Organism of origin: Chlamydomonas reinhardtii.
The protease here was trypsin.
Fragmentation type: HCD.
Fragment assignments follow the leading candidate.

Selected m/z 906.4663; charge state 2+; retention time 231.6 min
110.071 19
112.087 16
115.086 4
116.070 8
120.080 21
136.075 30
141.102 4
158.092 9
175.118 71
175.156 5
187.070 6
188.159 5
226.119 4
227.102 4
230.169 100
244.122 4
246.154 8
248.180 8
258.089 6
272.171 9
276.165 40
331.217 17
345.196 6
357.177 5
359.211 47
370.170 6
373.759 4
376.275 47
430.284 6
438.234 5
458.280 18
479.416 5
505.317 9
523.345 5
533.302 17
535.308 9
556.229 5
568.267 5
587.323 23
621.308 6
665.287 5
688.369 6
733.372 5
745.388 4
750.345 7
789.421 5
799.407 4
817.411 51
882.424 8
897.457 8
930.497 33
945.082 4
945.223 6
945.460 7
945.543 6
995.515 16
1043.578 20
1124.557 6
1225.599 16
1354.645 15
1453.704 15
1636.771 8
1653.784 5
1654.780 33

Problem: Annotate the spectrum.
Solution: 175.118 is y1, 276.165 is y2, 568.267 is y4, 882.424 is y7, 995.515 is y8, 1124.557 is y9, 1225.599 is y10, 1354.645 is y11, 1453.704 is y12, 359.211 is b1, 458.280 is b2, 587.323 is b3, 688.369 is b4, 817.411 is b5, 930.497 is b6, 1043.578 is b7, 158.092 is y1-NH3, 665.287 is y5-NH3, 799.407 is b5-H2O, 331.217 is a1, 430.284 is a2, 789.421 is a5, 897.457 is p-H2O++, 112.087 is immonium R-NH3, 136.075 is immonium Y, 230.169 is cleaved tag

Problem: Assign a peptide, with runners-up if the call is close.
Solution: [+229.1629]-EVETELLSNYETR
Probability: 99%
Competing matches: -

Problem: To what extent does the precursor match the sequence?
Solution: +1.6 ppm, based on a calculated m/z of 906.4649.

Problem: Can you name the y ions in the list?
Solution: y1, y2, y4, y7, y8, y9, y10, y11 and y12.

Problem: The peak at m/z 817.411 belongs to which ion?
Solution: The ion b5 gives the peak at m/z 817.411; it corresponds to the first 5 residues (EVETE), charge 1+.

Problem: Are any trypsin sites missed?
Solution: It has none.